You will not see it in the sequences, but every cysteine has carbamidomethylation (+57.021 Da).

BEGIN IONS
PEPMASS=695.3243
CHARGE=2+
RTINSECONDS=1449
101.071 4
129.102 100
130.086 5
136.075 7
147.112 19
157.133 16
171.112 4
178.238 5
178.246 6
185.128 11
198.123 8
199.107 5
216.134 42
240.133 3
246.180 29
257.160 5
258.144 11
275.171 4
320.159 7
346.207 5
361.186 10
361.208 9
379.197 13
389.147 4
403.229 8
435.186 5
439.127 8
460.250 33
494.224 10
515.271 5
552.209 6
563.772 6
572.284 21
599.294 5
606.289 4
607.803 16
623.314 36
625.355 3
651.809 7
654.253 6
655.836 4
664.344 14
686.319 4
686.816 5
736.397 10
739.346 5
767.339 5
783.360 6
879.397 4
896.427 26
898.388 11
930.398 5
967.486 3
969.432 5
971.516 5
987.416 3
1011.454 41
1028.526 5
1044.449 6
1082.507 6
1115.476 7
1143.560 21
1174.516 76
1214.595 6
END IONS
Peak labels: 101.071 -> imm. Q | 129.102 -> y_1-H2O | 130.086 -> y_1-NH3 | 136.075 -> imm. Y | 147.112 -> y_1 | 198.123 -> b_2-H2O | 199.107 -> b_2-NH3 | 216.134 -> b_2 | 257.160 -> y_2-H2O | 258.144 -> y_2-NH3 | 275.171 -> y_2 | 346.207 -> y_3 | 361.186 -> b_3-H2O | 379.197 -> b_3 | 389.147 -> int. DCI | 403.229 -> y_4 | 439.127 -> int. YDC | 460.250 -> y_5 | 494.224 -> b_4 | 552.209 -> int. YDCI | 606.289 -> y_6-NH3 | 623.314 -> y_6 | 651.809 -> y_11++ | 654.253 -> b_5 | 686.319 -> parent-H2O++ | 686.816 -> parent-NH3++ | 736.397 -> y_7 | 739.346 -> a_6 | 767.339 -> b_6 | 879.397 -> y_8-NH3 | 896.427 -> y_8 | 930.398 -> b_7 | 987.416 -> b_8 | 1011.454 -> y_9 | 1044.449 -> b_9 | 1115.476 -> b_10 | 1174.516 -> y_10
Peptide: SKYDCIYGGAQK
Match confidence: 0.99
Modifications: only the fixed ones; Chemical formula: C60H92N16O20S; Monoisotopic mass: 1388.6395 Da; Bonds covered: 11 of 11; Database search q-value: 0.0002; Taxon: Prevotella intermedia; Termini: one end was not made by the enzyme

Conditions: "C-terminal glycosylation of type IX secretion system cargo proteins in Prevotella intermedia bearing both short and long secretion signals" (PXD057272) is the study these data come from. The biological material was derived from Prevotella intermedia ATCC 25611 = DSM 20706. Cleaved with trypsin. Run on Orbitrap Fusion Lumos, fragmented with HCD.